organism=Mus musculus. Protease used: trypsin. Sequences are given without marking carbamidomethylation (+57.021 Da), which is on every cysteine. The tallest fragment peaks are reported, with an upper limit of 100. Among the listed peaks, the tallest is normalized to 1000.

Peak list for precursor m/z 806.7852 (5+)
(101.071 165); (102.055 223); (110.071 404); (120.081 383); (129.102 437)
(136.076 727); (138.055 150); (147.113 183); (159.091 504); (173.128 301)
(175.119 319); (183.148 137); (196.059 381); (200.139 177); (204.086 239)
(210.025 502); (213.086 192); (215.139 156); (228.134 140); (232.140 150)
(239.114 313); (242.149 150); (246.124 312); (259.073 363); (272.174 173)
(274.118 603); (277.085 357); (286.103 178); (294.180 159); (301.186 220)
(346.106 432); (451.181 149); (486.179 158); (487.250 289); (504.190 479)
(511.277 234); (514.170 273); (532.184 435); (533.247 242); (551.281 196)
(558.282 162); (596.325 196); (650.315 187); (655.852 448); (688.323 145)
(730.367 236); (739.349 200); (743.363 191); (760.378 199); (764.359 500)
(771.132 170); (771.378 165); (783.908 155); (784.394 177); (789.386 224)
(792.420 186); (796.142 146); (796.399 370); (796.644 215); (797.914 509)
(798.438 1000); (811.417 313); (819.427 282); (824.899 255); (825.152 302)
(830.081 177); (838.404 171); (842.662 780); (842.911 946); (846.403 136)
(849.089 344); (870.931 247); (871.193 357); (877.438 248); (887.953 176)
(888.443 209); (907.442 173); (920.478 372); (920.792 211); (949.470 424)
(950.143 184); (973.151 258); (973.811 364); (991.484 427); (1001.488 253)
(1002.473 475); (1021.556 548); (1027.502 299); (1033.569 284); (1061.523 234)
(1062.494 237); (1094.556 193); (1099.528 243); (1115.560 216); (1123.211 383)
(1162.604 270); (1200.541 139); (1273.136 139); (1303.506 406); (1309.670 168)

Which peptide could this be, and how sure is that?
EM(ox)SWIADTYASTIGHYDINAHACVTGKPISQGGIHGR [0.99]

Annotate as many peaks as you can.
101.071 (immonium Q), 102.055 (a1), 110.071 (immonium H), 136.076 (immonium Y), 159.091 (immonium W), 175.119 (y1), 213.086 (b2-CH4SO), 228.134 (internal GGI), 232.140 (y2), 259.073 (b2-H2O), 277.085 (b2), 346.106 (b3-H2O), 451.181 (internal ADTY), 511.277 (y10++), 532.184 (b4-H2O), 596.325 (y6), 783.908 (y15++), 784.394 (y22+++), 811.417 (y8), 819.427 (y16++), 830.081 (y23+++), 849.089 (y24+++), 887.953 (y17++), 920.478 (y26+++), 949.470 (y27+++), 973.151 (y28+++), 1021.556 (y10), 1027.502 (y29+++), 1094.556 (y21++), 1099.528 (y31+++), 1123.211 (y32+++), 1273.136 (y24++)